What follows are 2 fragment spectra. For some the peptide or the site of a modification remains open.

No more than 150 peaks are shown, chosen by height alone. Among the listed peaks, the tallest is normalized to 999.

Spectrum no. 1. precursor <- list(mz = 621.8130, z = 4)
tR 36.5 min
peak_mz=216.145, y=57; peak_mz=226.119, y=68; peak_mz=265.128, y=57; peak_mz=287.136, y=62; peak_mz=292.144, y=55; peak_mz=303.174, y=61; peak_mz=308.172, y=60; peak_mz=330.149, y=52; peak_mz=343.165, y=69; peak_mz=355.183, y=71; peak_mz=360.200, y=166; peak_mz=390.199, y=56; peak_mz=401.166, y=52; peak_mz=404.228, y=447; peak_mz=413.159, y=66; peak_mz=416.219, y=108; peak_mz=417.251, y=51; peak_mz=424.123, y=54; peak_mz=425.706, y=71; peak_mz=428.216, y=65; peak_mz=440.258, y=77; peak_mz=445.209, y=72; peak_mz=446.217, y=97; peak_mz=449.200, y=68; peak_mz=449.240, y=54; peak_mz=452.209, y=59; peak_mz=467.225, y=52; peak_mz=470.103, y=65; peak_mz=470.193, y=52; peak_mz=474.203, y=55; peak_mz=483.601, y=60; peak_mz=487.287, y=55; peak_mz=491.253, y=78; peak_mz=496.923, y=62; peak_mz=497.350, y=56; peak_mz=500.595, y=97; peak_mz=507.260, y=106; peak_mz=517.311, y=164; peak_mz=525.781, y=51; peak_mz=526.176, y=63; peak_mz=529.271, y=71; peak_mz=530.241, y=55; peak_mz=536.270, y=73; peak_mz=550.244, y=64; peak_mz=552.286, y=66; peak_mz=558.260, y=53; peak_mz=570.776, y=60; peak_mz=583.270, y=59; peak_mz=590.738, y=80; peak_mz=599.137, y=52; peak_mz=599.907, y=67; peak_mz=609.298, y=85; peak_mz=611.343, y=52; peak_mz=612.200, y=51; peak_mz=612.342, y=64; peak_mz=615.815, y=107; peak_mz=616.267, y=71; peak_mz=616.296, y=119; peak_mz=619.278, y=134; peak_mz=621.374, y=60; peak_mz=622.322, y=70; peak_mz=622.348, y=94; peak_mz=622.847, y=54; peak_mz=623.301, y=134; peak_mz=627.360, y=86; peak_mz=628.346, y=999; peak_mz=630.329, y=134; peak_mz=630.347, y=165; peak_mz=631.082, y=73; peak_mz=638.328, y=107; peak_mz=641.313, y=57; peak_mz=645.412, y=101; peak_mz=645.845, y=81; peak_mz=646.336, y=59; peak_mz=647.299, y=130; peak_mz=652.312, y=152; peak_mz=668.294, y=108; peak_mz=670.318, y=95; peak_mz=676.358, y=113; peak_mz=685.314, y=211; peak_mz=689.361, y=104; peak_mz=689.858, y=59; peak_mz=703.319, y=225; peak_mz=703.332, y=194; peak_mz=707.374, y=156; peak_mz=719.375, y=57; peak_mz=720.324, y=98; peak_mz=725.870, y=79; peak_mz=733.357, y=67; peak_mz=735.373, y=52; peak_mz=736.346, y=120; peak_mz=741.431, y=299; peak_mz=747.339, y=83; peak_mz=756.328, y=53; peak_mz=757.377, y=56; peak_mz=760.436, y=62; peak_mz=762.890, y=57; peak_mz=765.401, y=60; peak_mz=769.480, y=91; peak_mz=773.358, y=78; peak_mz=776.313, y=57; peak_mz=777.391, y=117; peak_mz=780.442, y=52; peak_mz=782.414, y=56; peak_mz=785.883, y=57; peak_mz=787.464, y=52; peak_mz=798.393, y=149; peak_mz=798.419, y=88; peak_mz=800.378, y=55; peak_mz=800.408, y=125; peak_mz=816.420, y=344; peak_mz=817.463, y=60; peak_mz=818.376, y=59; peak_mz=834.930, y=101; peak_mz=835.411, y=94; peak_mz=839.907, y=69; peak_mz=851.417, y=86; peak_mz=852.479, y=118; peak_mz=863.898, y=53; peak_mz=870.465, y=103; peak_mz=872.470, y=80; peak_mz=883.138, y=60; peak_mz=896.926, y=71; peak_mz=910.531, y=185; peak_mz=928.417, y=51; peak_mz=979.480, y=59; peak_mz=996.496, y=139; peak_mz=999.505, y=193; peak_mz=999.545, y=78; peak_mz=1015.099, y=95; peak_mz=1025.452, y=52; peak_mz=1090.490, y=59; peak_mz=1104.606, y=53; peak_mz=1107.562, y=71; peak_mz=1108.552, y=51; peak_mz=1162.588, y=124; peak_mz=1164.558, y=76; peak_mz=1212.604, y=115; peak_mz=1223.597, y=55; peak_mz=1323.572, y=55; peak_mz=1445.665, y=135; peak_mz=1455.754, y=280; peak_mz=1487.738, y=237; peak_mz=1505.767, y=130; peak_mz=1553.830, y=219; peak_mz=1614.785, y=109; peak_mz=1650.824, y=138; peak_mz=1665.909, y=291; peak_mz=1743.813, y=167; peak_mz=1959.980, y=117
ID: SKAEAESLYQSKYEELQ(-nh3)ITAGR
Certainty: likely, 75%
Measured neutral mass: 2483.223 Da
Interpreted peaks: 303.174 is y3 | 343.165 is b7-H2O++ | 401.166 is internal AEAE | 404.228 is y4 | 416.219 is b4 | 491.253 is y9-H2O++ | 507.260 is internal YQSK | 517.311 is y5 | 616.296 is b6 | 628.346 is y6 | 645.845 is y11++ | 685.314 is b7-H2O | 689.361 is y12++ | 689.858 is y12++ isotope | 703.332 is b7 | 733.357 is y19+++ | 741.431 is y7 | 798.393 is b8-H2O | 816.420 is b8 | 834.930 is y14++ | 852.479 is y8-H2O | 863.898 is b15-NH3++ | 870.465 is y8 | 979.480 is b9 | 999.505 is y9 | 1162.588 is y10 | 1487.738 is y13-H2O | 1505.767 is y13 | 1614.785 is b14 | 1650.824 is y14-H2O | 1743.813 is b15

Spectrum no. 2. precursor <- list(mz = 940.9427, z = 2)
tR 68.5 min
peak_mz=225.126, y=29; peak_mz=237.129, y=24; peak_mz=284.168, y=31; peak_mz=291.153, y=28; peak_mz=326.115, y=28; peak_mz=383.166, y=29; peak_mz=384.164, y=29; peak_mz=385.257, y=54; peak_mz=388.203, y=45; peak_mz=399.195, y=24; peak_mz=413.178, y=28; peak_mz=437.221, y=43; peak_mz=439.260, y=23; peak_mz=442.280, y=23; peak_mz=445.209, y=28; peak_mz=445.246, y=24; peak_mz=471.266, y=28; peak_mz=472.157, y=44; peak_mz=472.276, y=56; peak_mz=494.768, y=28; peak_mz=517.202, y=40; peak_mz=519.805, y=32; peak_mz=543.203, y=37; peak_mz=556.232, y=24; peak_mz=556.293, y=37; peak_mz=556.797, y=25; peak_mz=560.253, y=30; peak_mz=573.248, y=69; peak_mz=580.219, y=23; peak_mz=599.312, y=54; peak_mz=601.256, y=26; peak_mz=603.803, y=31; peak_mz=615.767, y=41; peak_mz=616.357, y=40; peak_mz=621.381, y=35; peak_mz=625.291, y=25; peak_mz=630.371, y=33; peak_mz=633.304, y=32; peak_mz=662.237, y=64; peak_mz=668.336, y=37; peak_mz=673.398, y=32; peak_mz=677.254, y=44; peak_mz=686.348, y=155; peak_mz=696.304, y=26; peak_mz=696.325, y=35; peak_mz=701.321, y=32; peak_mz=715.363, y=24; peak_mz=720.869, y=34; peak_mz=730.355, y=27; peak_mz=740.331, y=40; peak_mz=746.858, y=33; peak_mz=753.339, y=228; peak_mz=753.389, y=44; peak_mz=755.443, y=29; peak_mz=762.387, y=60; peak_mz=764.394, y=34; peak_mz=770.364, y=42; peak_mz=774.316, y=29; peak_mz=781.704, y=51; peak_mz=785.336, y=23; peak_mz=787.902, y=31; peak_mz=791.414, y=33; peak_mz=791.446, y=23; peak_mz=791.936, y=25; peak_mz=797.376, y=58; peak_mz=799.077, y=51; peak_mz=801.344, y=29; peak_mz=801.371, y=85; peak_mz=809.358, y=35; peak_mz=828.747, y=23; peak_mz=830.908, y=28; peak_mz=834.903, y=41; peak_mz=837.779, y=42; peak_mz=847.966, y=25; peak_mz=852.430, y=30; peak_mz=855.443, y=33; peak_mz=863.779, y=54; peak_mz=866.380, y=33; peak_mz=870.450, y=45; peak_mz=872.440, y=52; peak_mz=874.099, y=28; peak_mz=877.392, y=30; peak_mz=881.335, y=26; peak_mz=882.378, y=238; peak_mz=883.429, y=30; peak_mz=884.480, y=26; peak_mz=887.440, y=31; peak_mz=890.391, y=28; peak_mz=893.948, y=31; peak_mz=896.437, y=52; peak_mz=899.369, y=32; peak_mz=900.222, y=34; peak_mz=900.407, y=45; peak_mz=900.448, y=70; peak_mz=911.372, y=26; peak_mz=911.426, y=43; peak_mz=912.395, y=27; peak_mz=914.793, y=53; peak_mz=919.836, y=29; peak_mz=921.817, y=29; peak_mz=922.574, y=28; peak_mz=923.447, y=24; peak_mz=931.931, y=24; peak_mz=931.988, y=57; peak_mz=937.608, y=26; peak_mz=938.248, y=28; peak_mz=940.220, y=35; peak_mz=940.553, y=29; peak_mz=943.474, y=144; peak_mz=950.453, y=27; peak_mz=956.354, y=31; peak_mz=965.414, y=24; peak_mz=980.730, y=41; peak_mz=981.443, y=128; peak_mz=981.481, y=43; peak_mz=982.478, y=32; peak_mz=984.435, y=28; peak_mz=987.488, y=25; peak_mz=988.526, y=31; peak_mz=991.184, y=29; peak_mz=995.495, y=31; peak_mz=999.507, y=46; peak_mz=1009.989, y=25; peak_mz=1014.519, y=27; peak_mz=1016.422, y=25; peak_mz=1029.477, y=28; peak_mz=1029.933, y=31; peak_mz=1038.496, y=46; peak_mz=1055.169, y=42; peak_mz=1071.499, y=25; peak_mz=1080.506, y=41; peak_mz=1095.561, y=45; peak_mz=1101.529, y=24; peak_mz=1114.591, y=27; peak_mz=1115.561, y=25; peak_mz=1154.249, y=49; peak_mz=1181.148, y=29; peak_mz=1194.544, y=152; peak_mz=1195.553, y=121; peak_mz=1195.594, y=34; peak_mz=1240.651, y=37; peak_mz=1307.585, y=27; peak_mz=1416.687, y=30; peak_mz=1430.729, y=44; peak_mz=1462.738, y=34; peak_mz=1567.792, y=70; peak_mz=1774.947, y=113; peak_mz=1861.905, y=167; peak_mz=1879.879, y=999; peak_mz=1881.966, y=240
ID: EGRTLEDELEVTEGM(ox)R selected as M+1
Certainty: long shot, 25%
Measured neutral mass: 1879.871 Da (M+1 peak)
Interpreted peaks: 668.336 is b6-H2O | 686.348 is b6 | 801.371 is b7 | 912.395 is b8-H2O | 931.931 is prec-NH3++ | 950.453 is y8 | 1194.544 is y10 | 1195.553 is y10 isotope | 1879.879 is prec

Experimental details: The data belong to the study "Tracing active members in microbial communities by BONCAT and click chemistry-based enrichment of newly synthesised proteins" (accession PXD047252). Species listed for the study: Saccharomyces cerevisiae and Escherichia coli str. K-12 substr. W3110. Digestion: trypsin. Spectrometer: Bruker Daltonics timsTOF series.